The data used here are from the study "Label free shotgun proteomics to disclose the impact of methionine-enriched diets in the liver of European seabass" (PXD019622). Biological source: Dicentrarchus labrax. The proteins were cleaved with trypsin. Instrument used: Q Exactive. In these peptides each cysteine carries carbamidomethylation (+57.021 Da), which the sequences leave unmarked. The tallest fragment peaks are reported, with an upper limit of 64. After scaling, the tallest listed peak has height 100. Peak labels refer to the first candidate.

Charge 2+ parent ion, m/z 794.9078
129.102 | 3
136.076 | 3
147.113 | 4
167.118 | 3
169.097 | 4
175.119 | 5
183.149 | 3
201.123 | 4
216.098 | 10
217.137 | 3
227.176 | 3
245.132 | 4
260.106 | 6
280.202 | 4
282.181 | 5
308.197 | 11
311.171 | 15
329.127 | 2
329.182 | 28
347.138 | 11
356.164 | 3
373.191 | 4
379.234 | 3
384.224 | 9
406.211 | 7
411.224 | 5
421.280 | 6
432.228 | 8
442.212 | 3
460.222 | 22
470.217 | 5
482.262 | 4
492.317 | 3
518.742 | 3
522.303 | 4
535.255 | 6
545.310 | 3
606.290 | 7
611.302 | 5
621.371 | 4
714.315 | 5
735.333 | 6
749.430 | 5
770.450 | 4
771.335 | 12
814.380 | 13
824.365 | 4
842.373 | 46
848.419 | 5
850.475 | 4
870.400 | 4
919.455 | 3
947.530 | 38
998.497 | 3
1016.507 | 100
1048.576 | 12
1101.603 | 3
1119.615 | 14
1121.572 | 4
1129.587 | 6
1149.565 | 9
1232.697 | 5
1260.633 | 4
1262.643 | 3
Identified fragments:
- 129.102: y1-H2O
- 147.113: y1
- 169.097: internal-PA
- 201.123: b2
- 216.098: internal-SQ
- 217.137: internal-MI-CO
- 245.132: internal-MI
- 260.106: internal-QM
- 282.181: internal-IPA
- 311.171: b3-H2O
- 329.127: internal-SQM-H2O
- 329.182: b3
- 347.138: internal-SQM
- 373.191: internal-QMI
- 406.211: y3
- 411.224: internal-PALE
- 432.228: a4
- 442.212: b4-H2O
- 460.222: b4
- 482.262: internal-PALEA
- 535.255: y4
- 606.290: y5
- 611.302: internal-PALEAE
- 735.333: y6
- 848.419: y7
- 919.455: y8
- 998.497: y9-H2O
- 1016.507: y9
- 1129.587: y10
- 1260.633: y11
ID: LSQMIPALEAECVK - 0.99
Formula: C68H117N17O22S2; Monoisotopic mass: 1587.8001 Da; Intensity explained: 53%; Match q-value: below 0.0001; Protein's organism: Dicentrarchus labrax